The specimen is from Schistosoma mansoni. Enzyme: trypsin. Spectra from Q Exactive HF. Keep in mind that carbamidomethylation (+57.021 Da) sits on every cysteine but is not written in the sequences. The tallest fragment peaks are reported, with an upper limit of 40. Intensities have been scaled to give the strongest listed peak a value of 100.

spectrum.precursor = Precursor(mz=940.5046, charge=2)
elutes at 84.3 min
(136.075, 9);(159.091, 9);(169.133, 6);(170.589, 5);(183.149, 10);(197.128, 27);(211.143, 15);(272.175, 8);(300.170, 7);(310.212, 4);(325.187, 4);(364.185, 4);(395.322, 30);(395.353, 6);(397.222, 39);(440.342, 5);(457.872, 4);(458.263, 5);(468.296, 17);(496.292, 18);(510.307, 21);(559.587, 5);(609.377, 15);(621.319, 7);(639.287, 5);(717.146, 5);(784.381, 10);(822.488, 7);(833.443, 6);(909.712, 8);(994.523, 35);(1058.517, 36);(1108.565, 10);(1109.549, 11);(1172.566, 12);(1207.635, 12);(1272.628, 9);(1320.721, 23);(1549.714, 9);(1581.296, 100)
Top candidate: VPLWIVNPLYYM(+15.99)VEK
Certainty: strong
PTMs: oxidation on M12; Formula: C92H138N18O22S; Theoretical neutral mass: 1878.9954 Da; Precursor error: -0.4 ppm; Explained intensity: 55%; Order taken from the database: V1-P2, P8-K15
What each peak is: Y immonium (136.075), W immonium (159.091), a2 (169.133), b2 (197.128), b3 (310.212), internal-NPL (325.187), internal-PLW (397.222), y4-CH4SO (458.263), a4 (468.296), b4 (496.292), internal-PLWI (510.307), b5 (609.377), b7 (822.488), y13-H2O++ (833.443), y8-CH4SO (994.523), y8 (1058.517), y9-CH4SO (1108.565), y9 (1172.566), y10-CH4SO (1207.635), y11-CH4SO (1320.721)